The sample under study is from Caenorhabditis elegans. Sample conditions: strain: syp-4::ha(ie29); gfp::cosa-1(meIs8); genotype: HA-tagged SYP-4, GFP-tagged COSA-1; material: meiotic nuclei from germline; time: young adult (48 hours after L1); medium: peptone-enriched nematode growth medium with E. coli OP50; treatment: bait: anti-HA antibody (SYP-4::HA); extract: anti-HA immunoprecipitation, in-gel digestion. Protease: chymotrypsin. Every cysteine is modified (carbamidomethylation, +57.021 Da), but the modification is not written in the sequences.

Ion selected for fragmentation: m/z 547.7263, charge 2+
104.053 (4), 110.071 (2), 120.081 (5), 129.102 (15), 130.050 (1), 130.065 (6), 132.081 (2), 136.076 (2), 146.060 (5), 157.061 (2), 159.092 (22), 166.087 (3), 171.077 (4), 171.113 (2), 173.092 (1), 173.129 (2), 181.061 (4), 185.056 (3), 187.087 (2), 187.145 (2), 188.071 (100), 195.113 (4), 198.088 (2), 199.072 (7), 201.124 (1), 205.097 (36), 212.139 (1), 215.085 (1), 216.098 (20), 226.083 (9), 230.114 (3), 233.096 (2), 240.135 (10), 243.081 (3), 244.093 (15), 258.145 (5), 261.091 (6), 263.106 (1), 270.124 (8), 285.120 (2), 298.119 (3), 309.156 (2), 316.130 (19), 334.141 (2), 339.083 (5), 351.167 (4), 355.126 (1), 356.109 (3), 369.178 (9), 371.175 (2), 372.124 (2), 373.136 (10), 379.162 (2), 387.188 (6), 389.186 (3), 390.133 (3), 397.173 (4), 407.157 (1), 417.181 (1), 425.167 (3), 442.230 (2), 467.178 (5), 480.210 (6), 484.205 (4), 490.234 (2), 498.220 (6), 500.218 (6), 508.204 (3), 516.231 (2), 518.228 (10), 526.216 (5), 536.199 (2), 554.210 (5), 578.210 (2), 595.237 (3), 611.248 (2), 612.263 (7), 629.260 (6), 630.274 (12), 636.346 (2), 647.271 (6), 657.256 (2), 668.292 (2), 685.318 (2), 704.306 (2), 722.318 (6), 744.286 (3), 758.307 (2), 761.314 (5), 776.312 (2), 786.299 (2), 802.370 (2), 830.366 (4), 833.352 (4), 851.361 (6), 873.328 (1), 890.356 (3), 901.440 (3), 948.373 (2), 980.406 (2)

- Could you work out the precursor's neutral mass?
  The calculation (m/z − 1.00728) × 2 returns 1093.438 Da.

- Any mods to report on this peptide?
  Modifications to report: none.

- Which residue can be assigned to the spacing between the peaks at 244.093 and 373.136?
  The interval measures 129.043 and matches glutamate (E), residue mass 129.043.

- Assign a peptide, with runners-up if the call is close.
  NEEKEMEW (prob. 0.99)

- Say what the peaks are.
  205.097 (y1); 334.141 (y2); 722.318 (y5); 851.361 (y6); 980.406 (y7); 244.093 (b2); 373.136 (b3); 630.274 (b5); 761.314 (b6); 890.356 (b7); 187.087 (y1-H2O); 316.130 (y2-H2O); 704.306 (y5-H2O); 833.352 (y6-H2O); 417.181 (y6-H2O²⁺); 226.083 (b2-H2O); 355.126 (b3-H2O); 356.109 (b3-NH3); 484.205 (b4-NH3); 612.263 (b5-H2O); 744.286 (b6-NH3); 873.328 (b7-NH3); 216.098 (a2); 369.178 (int. EEK-H2O); 371.175 (int. KEM-H2O); 372.124 (int. EME-H2O); 387.188 (int. EEK); 389.186 (int. KEM); 390.133 (int. EME); 516.231 (int. EEKE); 518.228 (int. EKEM); 104.053 (imm(M)); 159.092 (imm(W))